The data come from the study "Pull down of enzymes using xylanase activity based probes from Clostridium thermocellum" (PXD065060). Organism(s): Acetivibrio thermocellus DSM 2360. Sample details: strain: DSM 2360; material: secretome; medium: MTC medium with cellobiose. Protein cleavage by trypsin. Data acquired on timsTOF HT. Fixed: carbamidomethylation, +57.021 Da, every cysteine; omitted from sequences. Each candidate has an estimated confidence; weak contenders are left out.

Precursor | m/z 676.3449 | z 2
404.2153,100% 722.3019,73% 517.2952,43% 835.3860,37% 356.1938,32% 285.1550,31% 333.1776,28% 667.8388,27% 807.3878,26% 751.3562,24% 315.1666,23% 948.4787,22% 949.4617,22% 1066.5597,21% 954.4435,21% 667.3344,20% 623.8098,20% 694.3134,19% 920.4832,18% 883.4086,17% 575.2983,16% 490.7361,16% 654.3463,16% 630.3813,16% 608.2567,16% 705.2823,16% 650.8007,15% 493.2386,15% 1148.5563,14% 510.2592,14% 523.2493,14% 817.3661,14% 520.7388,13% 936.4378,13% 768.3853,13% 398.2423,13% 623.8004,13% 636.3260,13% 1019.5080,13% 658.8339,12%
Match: ANVIADNLIAEGK plus an aluminium ion in place of three protons (+23.958 Da), site not determined
Assignment confidence: 90%
Species: Acetivibrio thermocellus | Precursor neutral mass: 1350.675 Da
Fragment annotation:
333.18 y3
404.22 y4
517.30 y5
630.38 y6
883.41 y8
954.44 y9
285.16 b3
398.24 b4
608.26 b6
722.30 b7
835.39 b8
948.48 b9
1019.51 b10
1148.56 b11
315.17 y3-H2O
936.44 y9-H2O
575.30 y11-NH3 2+
705.28 b7-NH3
817.37 b8-H2O
694.31 a7
807.39 a8
667.33 parent-H2O 2+
667.84 parent-NH3 2+